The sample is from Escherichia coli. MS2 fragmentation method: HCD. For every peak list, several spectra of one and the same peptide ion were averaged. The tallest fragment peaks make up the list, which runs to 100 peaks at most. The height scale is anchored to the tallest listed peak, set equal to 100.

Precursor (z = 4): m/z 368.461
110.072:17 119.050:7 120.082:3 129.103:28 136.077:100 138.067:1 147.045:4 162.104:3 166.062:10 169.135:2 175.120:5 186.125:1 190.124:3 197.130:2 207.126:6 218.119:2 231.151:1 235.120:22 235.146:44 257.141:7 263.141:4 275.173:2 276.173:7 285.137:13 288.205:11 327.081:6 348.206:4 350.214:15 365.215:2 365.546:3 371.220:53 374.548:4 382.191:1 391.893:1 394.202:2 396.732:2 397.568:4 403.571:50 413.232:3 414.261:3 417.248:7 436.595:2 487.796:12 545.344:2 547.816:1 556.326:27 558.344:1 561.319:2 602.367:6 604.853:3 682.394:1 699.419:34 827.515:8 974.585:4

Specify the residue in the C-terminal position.
Arginine, i.e. R.

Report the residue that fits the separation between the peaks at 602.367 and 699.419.
That is a gap of 97.052, so it matches proline (P) (residue mass 97.053).

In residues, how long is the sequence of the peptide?
Peptide length = 12 residues.

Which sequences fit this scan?
YVPHFKPGKELR (confidence 0.99)

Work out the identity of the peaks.
* 110.072 = imm H
* 120.082 = imm F
* 136.077 = imm Y
* 169.135 = int VP-CO
* 175.120 = y1
* 186.125 = int GK
* 197.130 = int VP
* 207.126 = int PH-CO
* 235.120 = int PH
* 235.146 = a2
* 257.141 = int HF-CO
* 263.141 = b2
* 276.173 = int FK
* 285.137 = int HF
* 288.205 = y2
* 350.214 = y6 2+
* 371.220 = y9 3+
* 382.191 = int PHF
* 403.571 = y10 3+
* 413.232 = int HFK
* 414.261 = y7 2+
* 417.248 = y3
* 436.595 = y11 3+
* 487.796 = y8 2+
* 545.344 = y4
* 547.816 = y9-NH3 2+
* 556.326 = y9 2+
* 602.367 = y5
* 604.853 = y10 2+
* 682.394 = y6-NH3
* 699.419 = y6
* 827.515 = y7
* 974.585 = y8

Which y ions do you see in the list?
y1, y2, y3, y4, y5, y6, y7, y8, y9, y10 and y11.

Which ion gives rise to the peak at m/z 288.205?
mz=288.205; ion=y2; description=the last 2 residues (LR), charge 1+

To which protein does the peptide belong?
Integration host factor subunit beta (ihfB, P0A6Y1), residues 76 to 87.